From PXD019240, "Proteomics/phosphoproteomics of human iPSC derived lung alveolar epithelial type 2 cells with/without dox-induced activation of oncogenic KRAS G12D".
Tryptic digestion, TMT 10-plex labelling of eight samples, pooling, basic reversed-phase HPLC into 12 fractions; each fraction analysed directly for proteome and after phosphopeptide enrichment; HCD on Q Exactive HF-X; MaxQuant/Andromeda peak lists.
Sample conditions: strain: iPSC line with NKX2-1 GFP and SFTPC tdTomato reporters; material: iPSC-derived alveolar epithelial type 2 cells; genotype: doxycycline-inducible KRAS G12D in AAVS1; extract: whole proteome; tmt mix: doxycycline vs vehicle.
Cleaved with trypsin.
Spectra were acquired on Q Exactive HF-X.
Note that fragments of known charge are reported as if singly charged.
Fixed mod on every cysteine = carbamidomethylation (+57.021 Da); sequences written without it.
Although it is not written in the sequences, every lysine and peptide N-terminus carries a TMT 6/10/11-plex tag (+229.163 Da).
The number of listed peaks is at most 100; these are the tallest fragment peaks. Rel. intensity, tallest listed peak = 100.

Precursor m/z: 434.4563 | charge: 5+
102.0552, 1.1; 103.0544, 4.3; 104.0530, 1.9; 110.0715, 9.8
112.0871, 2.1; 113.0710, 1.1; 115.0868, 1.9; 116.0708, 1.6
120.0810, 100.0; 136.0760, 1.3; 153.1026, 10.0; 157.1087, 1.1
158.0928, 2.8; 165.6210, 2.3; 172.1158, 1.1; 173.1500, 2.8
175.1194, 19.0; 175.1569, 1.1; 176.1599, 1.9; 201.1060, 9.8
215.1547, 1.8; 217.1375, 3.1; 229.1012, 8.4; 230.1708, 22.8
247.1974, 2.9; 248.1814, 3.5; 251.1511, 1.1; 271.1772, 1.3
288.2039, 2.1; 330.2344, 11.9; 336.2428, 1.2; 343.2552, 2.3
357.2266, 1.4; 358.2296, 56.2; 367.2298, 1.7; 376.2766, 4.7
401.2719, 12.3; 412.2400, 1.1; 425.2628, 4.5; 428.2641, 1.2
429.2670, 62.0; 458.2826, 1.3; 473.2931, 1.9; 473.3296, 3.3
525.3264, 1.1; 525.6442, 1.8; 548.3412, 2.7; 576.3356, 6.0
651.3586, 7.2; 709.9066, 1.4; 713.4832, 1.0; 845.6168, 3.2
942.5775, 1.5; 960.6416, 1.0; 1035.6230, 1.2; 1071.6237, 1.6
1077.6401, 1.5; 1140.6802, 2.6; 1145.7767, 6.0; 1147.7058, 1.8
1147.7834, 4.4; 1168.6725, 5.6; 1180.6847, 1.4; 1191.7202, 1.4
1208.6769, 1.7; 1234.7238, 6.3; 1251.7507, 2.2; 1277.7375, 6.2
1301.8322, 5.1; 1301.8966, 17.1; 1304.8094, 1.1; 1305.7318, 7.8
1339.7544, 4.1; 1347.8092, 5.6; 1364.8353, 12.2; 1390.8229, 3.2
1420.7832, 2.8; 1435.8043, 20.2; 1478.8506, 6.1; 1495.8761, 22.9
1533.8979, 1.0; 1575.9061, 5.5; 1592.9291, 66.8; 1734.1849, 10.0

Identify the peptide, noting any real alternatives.
QAFPMISKRPEHLR (99%)

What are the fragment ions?
y1 175.1194, y2 288.2039, y3 425.2628, y5 651.3586, y8 1251.7507, y9 1364.8353, y10 1495.8761, y11 1592.9291, b1 358.2296, b2 429.2670, b3 576.3356, y1-H2O 157.1087, y1-NH3 158.0928, y2-NH3 271.1772, y8-NH3 1234.7238, y9-NH3 1347.8092, y10-NH3 1478.8506, y11-NH3 1575.9061, b2-NH3 412.2400, a1 330.2344, a2 401.2719, a3 548.3412, internal PM-CO 201.1060, internal PM 229.1012, internal HL 251.1511, internal PMISKR 942.5775, Imm-E 102.0552, Imm-M 104.0530, Imm-H 110.0715, Imm-R-NH3 112.0871, Imm-F 120.0810, cleaved tag 230.1708

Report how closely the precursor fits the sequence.
The theoretical m/z is 434.4564, which gives an error of -0.1 ppm.

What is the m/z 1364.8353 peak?
Assignment for m/z 1364.8353: y9, i.e. the last 9 residues (ISKRPEHLR), charge 1+.